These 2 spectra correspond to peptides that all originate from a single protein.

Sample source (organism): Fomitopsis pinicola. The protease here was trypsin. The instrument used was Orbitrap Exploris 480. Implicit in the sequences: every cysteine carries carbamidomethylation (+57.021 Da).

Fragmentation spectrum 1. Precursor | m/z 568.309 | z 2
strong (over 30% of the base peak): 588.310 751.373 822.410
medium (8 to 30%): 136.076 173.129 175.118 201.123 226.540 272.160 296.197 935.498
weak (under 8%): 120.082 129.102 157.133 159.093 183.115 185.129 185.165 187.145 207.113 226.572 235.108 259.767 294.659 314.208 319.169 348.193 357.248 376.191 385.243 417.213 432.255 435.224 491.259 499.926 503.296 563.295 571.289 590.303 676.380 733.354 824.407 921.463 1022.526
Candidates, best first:
  LSIAYPASTGR (prob. 0.99)
Peak identities:
136.076  Y immonium
157.133  internal-IA-CO
173.129  a2
175.118  y1
183.115  b2-H2O
185.129  internal-IA
201.123  b2
207.113  internal-AY-CO
235.108  internal-AY
272.160  internal-SIA
294.659  y6^2+
296.197  b3-H2O
314.208  b3
348.193  internal-IAY
357.248  a4
376.191  y7^2+
385.243  b4
435.224  internal-SIAY
491.259  y5
571.289  y6-NH3
588.310  y6
751.373  y7
822.410  y8
935.498  y9
1022.526  y10

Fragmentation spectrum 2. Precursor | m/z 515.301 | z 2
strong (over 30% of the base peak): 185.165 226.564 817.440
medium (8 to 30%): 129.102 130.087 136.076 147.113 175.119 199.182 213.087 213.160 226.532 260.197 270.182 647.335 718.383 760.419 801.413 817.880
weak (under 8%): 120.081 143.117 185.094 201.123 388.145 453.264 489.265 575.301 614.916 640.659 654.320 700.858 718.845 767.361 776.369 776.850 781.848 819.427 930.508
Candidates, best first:
  VIGLSANDLK (prob. 0.99)
Peak identities:
129.102  y1-H2O
130.087  y1-NH3
147.113  y1
185.165  a2
201.123  internal-LS
213.160  b2
260.197  y2
270.182  b3
388.145  internal-SAND
489.265  y4
647.335  y6
760.419  y7
817.440  y8

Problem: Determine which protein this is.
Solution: Thioredoxin domain-containing protein (FOMPIDRAFT_1025585, S8DRG3, Fomitopsis schrenkii).

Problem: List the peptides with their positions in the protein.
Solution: VIGLSANDLK (68-77), LSIAYPASTGR (149-159).

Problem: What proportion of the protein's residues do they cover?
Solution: They cover 21 of 224 residues (9%).